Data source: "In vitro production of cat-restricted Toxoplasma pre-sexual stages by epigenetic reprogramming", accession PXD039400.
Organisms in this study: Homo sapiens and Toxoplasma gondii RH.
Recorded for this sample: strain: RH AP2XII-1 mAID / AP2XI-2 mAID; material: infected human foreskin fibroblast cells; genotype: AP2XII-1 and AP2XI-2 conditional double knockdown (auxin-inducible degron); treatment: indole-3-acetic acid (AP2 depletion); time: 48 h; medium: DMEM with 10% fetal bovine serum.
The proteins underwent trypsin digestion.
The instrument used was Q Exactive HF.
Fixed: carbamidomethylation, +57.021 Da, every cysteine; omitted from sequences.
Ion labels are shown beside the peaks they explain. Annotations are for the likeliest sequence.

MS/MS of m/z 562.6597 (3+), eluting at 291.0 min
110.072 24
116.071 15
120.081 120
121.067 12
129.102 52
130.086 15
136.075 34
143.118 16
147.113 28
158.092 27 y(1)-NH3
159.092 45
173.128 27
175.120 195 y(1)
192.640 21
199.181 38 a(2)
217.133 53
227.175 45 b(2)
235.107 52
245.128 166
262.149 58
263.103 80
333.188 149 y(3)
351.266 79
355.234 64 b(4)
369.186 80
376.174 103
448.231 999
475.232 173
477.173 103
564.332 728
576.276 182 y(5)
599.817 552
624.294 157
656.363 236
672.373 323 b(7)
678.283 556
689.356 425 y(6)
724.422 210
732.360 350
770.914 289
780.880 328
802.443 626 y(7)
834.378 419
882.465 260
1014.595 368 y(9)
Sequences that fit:
- LLAGM(ox)AVLVLLQDGTR [almost certain]
PTMs: oxidation on M5
Chemical formula: C74H132N20O22S
Error: +1.6 ppm
Protein: IMC sub-compartment protein ISP1 (BN1205_073560, B9PKK4)
Location: 72-87
Order not fixed by the main ion series: A3-G4, M5-V7, L8-V9, Q12-D13, G14-T15